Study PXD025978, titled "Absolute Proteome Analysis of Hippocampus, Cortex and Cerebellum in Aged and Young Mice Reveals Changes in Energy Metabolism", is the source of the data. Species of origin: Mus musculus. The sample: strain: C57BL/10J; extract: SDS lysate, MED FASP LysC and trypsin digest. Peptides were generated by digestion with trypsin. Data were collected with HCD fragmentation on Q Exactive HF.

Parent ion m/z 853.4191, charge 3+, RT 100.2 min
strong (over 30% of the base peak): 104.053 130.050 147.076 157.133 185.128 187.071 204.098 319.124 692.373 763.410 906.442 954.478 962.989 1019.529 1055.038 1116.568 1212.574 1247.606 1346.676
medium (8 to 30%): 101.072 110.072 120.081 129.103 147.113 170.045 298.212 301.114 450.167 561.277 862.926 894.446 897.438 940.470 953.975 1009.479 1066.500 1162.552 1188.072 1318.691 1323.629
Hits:
#1 AILEFAEREGMVPSGHSLLAMDGQ | firm
Modified residues: none | Formula: C110H176N30O36S2 | Precursor error: +1.9 ppm | Matched intensity: 81% | Bonds covered: 14 of 23 | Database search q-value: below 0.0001 | Protein match: Tyrosine-protein phosphatase non-receptor type 9 (Ptpn9, O35239) | Taxon: Mus musculus | Precursor neutral mass: 2557.235 Da
Assignments: 147.076 is y1 | 1346.676 is b12 | 157.133 is a2 | 204.098 is y2 | 185.128 is b2 | 130.050 is y1-17 | 1247.606 is b11 | 187.071 is y2-17 | 1019.529 is b19(2+) | 906.442 is b17(2+) | 319.124 is y3 | 1212.574 is y12 | 962.989 is b18(2+) | 1116.568 is b10 | 1055.038 is b20(2+) | 104.053 is Imm-M | 954.478 is b18-17(2+) | 1318.691 is a12 | 120.081 is Imm-F | 897.438 is b17-18(2+) | 301.114 is y3-18 | 110.072 is Imm-H | 101.072 is Imm-Q | 1066.500 is y20(2+) | 298.212 is b3 | 450.167 is y4 | 953.975 is b18-18(2+) | 862.926 is b16(2+)